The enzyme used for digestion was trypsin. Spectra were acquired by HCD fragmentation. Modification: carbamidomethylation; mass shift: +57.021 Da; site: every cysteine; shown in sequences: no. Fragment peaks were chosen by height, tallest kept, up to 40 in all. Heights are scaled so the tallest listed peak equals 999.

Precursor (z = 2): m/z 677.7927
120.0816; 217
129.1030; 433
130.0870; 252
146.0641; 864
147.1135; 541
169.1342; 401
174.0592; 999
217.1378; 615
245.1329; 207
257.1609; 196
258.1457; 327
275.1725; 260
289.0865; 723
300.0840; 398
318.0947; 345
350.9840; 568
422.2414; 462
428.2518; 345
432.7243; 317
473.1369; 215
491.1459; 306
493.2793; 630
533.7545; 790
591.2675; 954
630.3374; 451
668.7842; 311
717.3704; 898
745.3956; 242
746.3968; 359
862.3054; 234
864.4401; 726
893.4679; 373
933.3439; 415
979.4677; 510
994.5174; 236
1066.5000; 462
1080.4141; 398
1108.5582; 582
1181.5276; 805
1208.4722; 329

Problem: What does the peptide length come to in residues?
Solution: It contains 11 residues.

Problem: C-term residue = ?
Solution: Lysine, K.

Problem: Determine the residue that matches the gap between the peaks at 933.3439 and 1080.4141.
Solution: For a gap of 147.0702, the match is phenylalanine (F), with residue mass 147.0684.

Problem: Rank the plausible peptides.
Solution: (ac)-MDSDFSHAFQK (0.99)

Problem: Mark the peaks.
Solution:
  120.0816 immonium F
  129.1030 y1-H2O
  130.0870 y1-NH3
  146.0641 a1
  147.1135 y1
  174.0592 b1
  257.1609 y2-H2O
  258.1457 y2-NH3
  275.1725 y2
  289.0865 b2
  300.0840 internal DSD-H2O
  318.0947 internal DSD
  422.2414 y3
  432.7243 y7²⁺
  473.1369 b4-H2O
  491.1459 b4
  493.2793 y4
  533.7545 y9²⁺
  591.2675 y10²⁺
  630.3374 y5
  668.7842 precursor-H2O²⁺
  717.3704 y6
  862.3054 b7
  864.4401 y7
  933.3439 b8
  979.4677 y8
  1066.5000 y9
  1080.4141 b9
  1181.5276 y10
  1208.4722 b10

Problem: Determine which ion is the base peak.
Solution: m/z 174.0592 is labelled b1, which refers to the first residue (M), charge 1+.

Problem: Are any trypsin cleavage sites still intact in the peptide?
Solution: No missed cleavages.

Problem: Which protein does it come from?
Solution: Tripartite motif-containing protein 43B (TRIM43B, A6NCK2), residues 1 to 11; it is shared, with other genes numbering 1.

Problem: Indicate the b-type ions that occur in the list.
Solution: b1, b2, b4, b7, b8, b9 and b10.